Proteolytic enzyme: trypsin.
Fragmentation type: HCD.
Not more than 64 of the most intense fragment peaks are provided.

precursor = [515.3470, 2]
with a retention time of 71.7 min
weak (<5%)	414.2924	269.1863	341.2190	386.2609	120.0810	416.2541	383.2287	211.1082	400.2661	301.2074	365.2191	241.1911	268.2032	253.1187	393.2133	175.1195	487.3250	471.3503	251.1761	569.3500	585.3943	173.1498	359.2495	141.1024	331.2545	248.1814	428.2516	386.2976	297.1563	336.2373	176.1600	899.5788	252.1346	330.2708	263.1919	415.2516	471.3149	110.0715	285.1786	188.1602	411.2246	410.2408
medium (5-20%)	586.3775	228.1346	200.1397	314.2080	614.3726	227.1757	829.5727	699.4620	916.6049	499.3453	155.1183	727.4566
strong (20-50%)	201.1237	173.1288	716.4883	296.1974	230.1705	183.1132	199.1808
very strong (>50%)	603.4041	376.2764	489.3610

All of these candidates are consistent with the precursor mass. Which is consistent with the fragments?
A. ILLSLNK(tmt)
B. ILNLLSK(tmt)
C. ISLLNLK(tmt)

Candidate C, ISLLNLK(tmt). Matched b and y fragment ions: 4 for A, 4 for B and 8 for C.

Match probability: 90%
Alternatives: ISILNLK(tmt), probability 5%
Labelled peaks, taking the likeliest candidate:
y3: 603.40
y1: 376.28
y2: 489.36
b2: 201.12
a2: 173.13
y4: 716.49
b3-18: 296.20
tag ion: 230.17
b2-18: 183.11
LL-28 internal: 199.18
y3-17: 586.38
LN internal: 228.13
LN-28 internal: 200.14
b3: 314.21
LL internal: 227.18
y5: 829.57
y4-17: 699.46
y6: 916.60
LLN internal: 341.22
y2-18: 471.35
y3-18: 585.39
y1-17: 359.25
SLLN internal: 428.25
y6-17: 899.58